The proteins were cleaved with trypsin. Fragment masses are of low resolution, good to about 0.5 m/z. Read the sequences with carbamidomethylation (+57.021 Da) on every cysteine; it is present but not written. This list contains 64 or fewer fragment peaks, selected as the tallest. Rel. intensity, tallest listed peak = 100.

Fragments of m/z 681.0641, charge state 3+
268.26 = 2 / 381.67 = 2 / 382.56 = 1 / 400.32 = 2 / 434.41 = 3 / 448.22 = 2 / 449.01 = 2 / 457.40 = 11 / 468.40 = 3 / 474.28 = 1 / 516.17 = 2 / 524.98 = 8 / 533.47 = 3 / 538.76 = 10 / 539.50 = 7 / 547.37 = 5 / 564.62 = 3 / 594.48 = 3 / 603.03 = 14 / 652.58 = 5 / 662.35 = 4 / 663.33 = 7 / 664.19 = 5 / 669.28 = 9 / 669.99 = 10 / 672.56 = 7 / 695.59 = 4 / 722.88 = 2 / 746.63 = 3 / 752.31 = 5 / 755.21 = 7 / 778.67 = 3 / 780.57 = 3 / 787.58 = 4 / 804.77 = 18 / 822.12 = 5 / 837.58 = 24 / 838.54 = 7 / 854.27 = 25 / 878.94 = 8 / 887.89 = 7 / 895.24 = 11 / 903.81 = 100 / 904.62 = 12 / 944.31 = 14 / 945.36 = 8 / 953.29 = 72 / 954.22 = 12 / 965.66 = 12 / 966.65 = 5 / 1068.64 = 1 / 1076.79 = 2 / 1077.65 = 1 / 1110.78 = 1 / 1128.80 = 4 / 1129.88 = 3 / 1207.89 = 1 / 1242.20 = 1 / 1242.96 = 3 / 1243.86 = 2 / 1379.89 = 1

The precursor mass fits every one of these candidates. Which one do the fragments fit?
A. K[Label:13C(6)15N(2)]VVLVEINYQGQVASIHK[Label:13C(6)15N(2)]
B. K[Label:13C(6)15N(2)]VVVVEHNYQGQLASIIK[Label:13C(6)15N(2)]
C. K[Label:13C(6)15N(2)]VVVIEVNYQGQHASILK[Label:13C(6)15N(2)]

K[Label:13C(6)15N(2)]VVVVEHNYQGQLASIIK[Label:13C(6)15N(2)], listed as B. Matching b and y ions: 9 for A, 30 for B and 14 for C.

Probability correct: 99%
Annotation:
y2: 268.26
y4: 468.40
y5: 539.50
y6: 652.58
y7: 780.57
y8: 837.58
y9: 965.66
y10: 1128.80
y11: 1242.96
y12: 1379.89
y13++: 755.21
y14++: 804.77
y15++: 854.27
y16++: 903.81
y17++: 953.29
b4: 434.41
b5: 533.47
b6: 662.35
b8++: 457.40
b9: 1076.79
b9++: 538.76
b12++: 695.59
b13++: 752.31
b14++: 787.58
b16++: 887.89
b14-H2O++: 778.67
b15-H2O++: 822.12
b10++ or y16+++: 603.03
b17++ or y17-H2O++: 944.31
y8 isotope: 838.54
y9 isotope: 966.65
b9 isotope: 1077.65
y10 isotope: 1129.88
y11 isotope: 1243.86